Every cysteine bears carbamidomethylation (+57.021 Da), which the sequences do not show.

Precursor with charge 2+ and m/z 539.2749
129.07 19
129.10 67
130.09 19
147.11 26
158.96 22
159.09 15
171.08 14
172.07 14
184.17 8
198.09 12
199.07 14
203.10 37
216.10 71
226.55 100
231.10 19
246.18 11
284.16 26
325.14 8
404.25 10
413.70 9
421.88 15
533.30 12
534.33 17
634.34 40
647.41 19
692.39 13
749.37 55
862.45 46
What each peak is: y1-H2O+ 129.10, y1-NH3+ 130.09, y1+ 147.11, b2-H2O+ 198.09, b2-NH3+ 199.07, int(TE-CO) 203.10, b2+ 216.10, int(TE) 231.10, y2+ 246.18, y4+ 404.25, y5+ 533.30, y6+ 634.34, y7+ 749.37, y8+ 862.45
Potential peptides:
1) TNLDTEGTVK 0.99
Modifications: none; Elemental formula: C44H76N12O19; Precursor error: +0.3 ppm; Explained intensity: 60%; Backbone bonds with an ion: 7 of 9; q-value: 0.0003; Neutral mass: 1076.535 Da; Order taken from the database: T1-N2, G7-T8

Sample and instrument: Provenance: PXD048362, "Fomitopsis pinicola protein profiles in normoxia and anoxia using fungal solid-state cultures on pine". The biological source of the sample is Fomitopsis pinicola. The peptides come from proteins digested with trypsin. Source instrument: Orbitrap Exploris 480.